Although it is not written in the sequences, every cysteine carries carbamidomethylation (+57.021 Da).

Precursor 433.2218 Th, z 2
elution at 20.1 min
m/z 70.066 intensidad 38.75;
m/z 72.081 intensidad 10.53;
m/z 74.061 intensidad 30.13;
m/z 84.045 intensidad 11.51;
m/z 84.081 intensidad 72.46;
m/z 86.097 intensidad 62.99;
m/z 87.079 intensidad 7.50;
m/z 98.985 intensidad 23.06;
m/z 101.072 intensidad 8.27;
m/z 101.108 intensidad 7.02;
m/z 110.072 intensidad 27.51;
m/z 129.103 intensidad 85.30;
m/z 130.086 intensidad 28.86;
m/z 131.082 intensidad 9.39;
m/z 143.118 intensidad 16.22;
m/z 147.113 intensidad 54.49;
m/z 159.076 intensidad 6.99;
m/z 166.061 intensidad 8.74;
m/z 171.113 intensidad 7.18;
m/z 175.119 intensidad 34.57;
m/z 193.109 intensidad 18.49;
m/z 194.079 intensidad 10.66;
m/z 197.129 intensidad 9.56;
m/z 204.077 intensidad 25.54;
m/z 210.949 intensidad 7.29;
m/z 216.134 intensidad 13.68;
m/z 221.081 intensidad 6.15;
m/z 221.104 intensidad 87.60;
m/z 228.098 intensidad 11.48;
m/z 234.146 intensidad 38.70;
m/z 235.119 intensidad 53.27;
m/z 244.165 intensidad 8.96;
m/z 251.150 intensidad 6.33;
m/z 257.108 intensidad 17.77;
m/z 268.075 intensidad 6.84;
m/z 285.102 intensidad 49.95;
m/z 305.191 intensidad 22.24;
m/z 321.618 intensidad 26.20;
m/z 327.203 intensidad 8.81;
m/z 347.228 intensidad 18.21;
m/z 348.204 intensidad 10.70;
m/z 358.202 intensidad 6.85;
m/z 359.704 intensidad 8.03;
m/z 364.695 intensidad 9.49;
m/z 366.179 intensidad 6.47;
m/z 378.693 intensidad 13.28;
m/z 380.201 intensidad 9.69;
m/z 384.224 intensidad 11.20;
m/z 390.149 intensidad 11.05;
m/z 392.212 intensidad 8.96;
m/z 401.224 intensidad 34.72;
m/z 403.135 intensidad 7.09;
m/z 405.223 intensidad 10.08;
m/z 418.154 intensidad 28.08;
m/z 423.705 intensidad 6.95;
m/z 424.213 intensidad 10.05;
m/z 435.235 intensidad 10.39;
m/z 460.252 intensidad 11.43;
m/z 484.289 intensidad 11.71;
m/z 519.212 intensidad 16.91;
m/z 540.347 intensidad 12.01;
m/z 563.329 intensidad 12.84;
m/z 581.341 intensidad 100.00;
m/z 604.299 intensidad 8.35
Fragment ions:
y1: 147.11
y2: 234.15
y3: 347.23
y4: 484.29
y5: 581.34
y6++: 359.70
b2: 285.10
b4: 519.21
y1-H2O: 129.10
y1-NH3: 130.09
y2-H2O: 216.13
y5-H2O: 563.33
b2-CH4SO: 221.10
a2: 257.11
precursor-CH4SO++: 401.22
precursor-H2O++: 424.21
int. PHL: 348.20
int. PHLS: 435.24
imm. P: 70.07
imm. K-NH3: 84.08
imm. L/I: 86.10
imm. K: 101.11
imm. H: 110.07
Putative IDs:
#1 M[+15.9949]HPHLSK (99%)
Modifications: oxidation on M1
Theoretical neutral mass: 864.4276 Da
Bonds covered: 6 of 6
Protein: RNA-binding protein with serine-rich domain 1 (RNPS1, Q15287)
Position in protein: 197-203
Protein's organism: Homo sapiens
Precursor neutral mass: 864.429 Da
Order not shown by the fragments: none

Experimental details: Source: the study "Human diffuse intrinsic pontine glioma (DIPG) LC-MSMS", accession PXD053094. The sample originates from Homo sapiens. Digestion enzyme: trypsin. Recorded with HCD fragmentation (instrument: Q Exactive HF).